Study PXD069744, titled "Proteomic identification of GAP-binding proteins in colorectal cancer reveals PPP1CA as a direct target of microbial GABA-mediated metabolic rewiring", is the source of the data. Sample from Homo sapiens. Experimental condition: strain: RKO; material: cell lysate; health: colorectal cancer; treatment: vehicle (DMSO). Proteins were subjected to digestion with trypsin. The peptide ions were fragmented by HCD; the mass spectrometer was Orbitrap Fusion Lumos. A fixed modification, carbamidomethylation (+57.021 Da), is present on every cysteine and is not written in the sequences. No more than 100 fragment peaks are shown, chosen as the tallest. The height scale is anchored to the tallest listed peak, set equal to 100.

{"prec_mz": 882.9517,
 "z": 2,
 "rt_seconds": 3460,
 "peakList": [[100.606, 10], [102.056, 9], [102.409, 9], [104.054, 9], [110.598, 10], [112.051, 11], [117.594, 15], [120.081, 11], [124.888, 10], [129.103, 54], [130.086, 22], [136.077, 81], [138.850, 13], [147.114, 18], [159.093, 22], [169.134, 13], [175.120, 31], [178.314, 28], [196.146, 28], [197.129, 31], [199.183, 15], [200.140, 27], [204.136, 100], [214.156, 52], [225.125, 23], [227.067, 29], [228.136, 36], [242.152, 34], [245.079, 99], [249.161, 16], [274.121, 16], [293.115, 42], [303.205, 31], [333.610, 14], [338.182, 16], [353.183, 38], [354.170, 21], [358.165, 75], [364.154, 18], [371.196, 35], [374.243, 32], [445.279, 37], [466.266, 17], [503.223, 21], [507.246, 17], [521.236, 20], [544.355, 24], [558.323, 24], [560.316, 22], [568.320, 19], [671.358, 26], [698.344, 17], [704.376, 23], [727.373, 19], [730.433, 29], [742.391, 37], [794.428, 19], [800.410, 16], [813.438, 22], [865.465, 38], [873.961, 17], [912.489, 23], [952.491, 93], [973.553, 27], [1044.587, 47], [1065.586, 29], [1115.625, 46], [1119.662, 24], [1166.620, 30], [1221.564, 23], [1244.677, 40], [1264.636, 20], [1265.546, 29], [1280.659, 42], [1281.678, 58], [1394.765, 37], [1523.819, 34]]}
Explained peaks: 147.114 y1; 204.136 y2; 303.205 y3; 374.243 y4; 445.279 y5; 544.355 y6; 730.433 y7; 973.553 y9; 1044.587 y10; 1115.625 y11; 558.323 y11++; 1244.677 y12; 704.376 y13++; 245.079 b2; 358.165 b3; 521.236 b4; 1221.564 b10; 129.103 y1-H2O; 130.086 y1-NH3; 227.067 b2-H2O; 503.223 b4-H2O; 102.056 a1; 873.961 precursor-H2O++; 228.136 AVG internal; 242.152 VAA internal; 364.154 YEA internal; 136.077 imm. Y; 159.093 imm. W
Candidate peptides: {"EDLYEAADKWVAAVGK": "confident, 99%"}
Formula: C80H121N19O26; Error: +9.0 ppm; Bond coverage: 13 of 15; Source protein: Prostaglandin E synthase 2 (PTGES2, Q9H7Z7); Residues: 305-320; Measured neutral mass: 1763.889 Da; Order taken from the database: E1-D2, D8-K9